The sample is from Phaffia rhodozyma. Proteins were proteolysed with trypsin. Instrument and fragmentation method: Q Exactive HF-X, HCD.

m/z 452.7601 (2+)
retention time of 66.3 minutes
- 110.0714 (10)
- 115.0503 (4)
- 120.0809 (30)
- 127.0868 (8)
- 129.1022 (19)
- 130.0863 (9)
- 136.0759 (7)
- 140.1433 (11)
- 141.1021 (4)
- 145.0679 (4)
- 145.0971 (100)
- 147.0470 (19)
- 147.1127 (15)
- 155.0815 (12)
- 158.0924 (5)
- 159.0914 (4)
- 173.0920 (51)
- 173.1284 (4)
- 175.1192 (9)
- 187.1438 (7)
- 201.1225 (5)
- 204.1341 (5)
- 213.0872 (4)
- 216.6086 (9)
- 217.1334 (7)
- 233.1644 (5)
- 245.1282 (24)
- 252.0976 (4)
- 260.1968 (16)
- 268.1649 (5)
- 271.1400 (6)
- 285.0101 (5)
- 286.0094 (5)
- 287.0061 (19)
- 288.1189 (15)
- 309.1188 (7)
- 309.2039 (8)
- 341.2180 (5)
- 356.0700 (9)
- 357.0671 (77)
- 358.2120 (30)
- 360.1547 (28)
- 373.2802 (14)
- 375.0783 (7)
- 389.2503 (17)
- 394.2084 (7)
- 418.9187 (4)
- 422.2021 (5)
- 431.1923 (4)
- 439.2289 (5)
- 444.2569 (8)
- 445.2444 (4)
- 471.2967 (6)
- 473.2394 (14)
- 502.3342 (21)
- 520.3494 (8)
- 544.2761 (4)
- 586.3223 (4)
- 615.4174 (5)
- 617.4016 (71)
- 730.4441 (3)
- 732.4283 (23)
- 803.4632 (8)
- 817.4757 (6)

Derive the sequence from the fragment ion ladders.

Taking the precursor at m/z 452.7601 with its charge of 2+, we get a neutral mass of 903.506 Da.

y series | from C-terminus | start H2O + H+ (19.018):
y1 147.1127: +128.0949 = K
y2 260.1968: +113.0841 = L/I
y3 373.2802: +113.0834 = L/I
y4 520.3494: +147.0692 = F
y5 617.4016: +97.0522 = P
y6 732.4283: +115.0267 = D
y7 803.4632: +71.0349 = A
MH+ exceeds the last y ion by 101.05, corresponding to T

The b-ion series, read from the N-terminus, with a start of 1.007 (one proton):
b2 173.0920: +172.0847 = a mass that would fit A + T
b3 288.1189: +115.0269 = D

With a calculated mass of 903.507 Da, TADPFILK is the matched peptide. The masses do not tell L from I, so that choice is not read from the ladders.

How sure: 99%
Labelled peaks:
mz,ion
147.11,y1
260.20,y2
373.28,y3
520.35,y4
617.40,y5
309.20,y5^2+
732.43,y6
803.46,y7
173.09,b2
288.12,b3
129.10,y1-H2O
130.09,y1-NH3
155.08,b2-H2O
145.10,a2
213.09,int(DP)
217.13,int(PF-CO)
245.13,int(PF)
358.21,int(PFI)
360.15,int(DPF)
431.19,int(ADPF)
471.30,int(PFIL)
473.24,int(DPFI)
120.08,imm(F)